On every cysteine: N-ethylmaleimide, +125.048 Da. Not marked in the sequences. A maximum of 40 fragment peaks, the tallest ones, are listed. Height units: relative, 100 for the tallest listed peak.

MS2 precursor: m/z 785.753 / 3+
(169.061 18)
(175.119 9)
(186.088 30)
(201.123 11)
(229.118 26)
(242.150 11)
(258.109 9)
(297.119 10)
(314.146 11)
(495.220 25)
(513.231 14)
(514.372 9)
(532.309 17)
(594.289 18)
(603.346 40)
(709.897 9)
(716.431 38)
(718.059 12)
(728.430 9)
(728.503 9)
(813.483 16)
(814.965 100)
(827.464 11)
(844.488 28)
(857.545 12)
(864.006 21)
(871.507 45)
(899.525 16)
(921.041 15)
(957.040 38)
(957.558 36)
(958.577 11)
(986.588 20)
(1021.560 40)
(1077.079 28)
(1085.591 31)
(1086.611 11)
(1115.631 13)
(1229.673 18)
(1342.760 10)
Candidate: GQQEDATGLKELQLQLASNALK
Confidence in the match: confident
Alternatives: none
Modified residues: none
Elemental formula: C100H171N29O36
Calculated mass: 2354.2442 Da
Intensity explained: 49%
Bonds covered: 11 of 21
Peak labels: 532.309 [y5], 603.346 [y6], 716.431 [y7], 844.488 [y8], 728.430 [y13++], 813.483 [y15++], 864.006 [y16++], 899.525 [y17++], 957.040 [y18++], 1021.560 [y19++], 1085.591 [y20++], 186.088 [b2], 314.146 [b3], 827.464 [y8-NH3], 1077.079 [y20-NH3++], 169.061 [b2-NH3], 297.119 [b3-NH3], 242.150 [internal LQ], 258.109 [internal QE]

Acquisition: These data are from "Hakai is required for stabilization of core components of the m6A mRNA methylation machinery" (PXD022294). The sample is from Drosophila melanogaster. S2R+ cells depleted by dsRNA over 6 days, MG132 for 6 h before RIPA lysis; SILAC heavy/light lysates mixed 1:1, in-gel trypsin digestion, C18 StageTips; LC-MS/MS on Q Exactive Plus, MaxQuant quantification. Conditions of this sample: strain: S2R+; material: cells; genotype: control knockdown (lacZ dsRNA). Digested with trypsin. Instrument = Q Exactive Plus; fragmentation = HCD.